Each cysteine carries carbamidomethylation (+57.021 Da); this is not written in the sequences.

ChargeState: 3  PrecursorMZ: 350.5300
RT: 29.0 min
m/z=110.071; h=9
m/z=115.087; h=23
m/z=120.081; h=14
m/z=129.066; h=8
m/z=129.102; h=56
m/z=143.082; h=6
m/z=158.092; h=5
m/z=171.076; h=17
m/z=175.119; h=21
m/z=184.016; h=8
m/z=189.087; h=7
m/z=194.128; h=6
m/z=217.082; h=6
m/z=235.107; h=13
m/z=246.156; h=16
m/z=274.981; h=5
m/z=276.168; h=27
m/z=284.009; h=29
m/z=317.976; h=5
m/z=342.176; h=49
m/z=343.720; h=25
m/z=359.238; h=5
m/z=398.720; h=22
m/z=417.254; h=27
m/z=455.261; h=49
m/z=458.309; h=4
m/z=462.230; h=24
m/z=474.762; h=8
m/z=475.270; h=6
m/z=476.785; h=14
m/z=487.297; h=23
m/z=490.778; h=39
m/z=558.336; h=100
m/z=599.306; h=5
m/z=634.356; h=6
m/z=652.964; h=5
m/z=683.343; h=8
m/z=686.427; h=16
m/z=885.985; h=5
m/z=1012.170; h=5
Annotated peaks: 120.081: imm(F), 158.092: y1-17, 175.119: y1, 189.087: a2, 217.082: b2, 246.156: y2, 343.720: y6^2+, 359.238: y3, 417.254: y7^2+, 462.230: int DFKA, 474.762: y8^2+, 487.297: y4, 558.336: y5, 686.427: y6
Peptide: TDFKAQLAR [high, 99%]
Mods: none | Precursor mass error: +1.5 ppm | Backbone bonds with an ion: 8 of 8 | From protein: Ribonuclease P protein subunit p20 (POP7, O75817) | Position in protein: 43-51 | Organism: Homo sapiens | Observed mass: 1048.568 Da

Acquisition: The sample was obtained from Homo sapiens. Cleavage enzyme: trypsin. Fragmentation was carried out by HCD.